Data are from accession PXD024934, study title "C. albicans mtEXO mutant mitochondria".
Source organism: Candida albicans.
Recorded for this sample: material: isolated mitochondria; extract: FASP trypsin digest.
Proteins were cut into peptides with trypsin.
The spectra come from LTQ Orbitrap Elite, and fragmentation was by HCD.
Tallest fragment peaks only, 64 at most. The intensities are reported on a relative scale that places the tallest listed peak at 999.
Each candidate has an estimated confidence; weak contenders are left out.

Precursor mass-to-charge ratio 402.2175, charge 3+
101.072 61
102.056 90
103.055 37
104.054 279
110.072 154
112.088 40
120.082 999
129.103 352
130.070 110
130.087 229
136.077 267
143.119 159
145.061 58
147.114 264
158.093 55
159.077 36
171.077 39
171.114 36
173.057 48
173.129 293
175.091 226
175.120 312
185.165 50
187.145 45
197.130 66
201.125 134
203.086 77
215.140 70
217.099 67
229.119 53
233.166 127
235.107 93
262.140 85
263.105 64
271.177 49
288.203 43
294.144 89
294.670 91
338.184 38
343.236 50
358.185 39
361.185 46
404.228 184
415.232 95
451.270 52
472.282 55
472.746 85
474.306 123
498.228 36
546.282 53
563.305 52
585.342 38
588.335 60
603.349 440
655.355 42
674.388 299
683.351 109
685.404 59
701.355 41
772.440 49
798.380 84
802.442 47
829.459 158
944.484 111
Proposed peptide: IFDGSGRPIDK
Confidence in the match: 0.99
Modifications: none; Calculated mass: 1203.6248 Da; Mass error: +4.9 ppm; Matched intensity: 36%; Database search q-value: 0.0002; Protein: V-type proton ATPase subunit B (VMA2, Q59PT0); Position in protein: 112-122; Protein's organism: Candida albicans; Measured neutral mass: 1203.631 Da; Residues whose order the peaks leave open: G6-R7, P8-I9
Peak annotations:
147.114 → y1
262.140 → y2
472.282 → y4
685.404 → y6
772.440 → y7
829.459 → y8
415.232 → y8^2
944.484 → y9
472.746 → y9^2
546.282 → y10^2
129.103 → y1-H2O
130.087 → y1-NH3
358.185 → b7-H2O^2
233.166 → a2
112.088 → immonium R-NH3
120.082 → immonium F